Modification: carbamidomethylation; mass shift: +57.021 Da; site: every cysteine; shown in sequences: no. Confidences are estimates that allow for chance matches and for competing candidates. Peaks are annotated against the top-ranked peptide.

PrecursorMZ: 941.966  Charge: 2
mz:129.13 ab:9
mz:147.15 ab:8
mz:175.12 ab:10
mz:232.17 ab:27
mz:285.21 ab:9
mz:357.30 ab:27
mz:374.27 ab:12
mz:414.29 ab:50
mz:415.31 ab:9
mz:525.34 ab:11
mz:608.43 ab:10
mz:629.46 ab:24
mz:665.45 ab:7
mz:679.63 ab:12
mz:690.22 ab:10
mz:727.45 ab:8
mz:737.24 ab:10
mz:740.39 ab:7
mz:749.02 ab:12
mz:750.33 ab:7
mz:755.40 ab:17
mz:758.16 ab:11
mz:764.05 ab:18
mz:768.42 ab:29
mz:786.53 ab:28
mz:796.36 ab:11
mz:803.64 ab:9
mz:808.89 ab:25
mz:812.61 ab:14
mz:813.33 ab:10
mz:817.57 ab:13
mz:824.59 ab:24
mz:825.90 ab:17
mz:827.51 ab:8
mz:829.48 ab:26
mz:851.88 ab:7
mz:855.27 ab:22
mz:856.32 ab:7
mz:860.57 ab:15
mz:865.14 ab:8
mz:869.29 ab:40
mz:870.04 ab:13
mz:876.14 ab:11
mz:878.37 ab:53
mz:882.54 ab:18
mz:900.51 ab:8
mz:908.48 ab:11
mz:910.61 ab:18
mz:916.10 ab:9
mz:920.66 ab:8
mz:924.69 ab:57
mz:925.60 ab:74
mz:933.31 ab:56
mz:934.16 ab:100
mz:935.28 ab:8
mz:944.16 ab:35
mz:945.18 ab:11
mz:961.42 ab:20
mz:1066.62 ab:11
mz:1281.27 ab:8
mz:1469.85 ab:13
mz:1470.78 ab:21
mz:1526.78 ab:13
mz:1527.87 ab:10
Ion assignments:
ion	m/z
p-H2O++	933.31
y4 or b3	414.29
b16++	869.29
y3	357.30
y6	629.46
b14++	764.05
b15++	812.61
y8	817.57
y14 or b13	1469.85
b14	1526.78
y5-NH3	525.34
b9	1066.62
b14 iso1	1527.87
b5	608.43
a1 or y1-H2O	129.13
b2	285.21
y1	147.15
b8-NH3	920.66
Candidate peptides:
1) RKEGHAEEESTSQGPLK (0.99)
Mods: none
Calculated mass: 1881.9181 Da
Matched intensity: 28%
Bonds covered: 7 of 16
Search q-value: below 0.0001
Protein match: Uncharacterized protein (TGME49_289990, S8G8D8)

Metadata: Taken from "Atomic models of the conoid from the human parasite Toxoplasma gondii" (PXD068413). Organism of origin: Toxoplasma gondii. The sample was digested using trypsin. The data come from Orbitrap Eclipse. The fragment scans are low resolution (about ±0.5 m/z).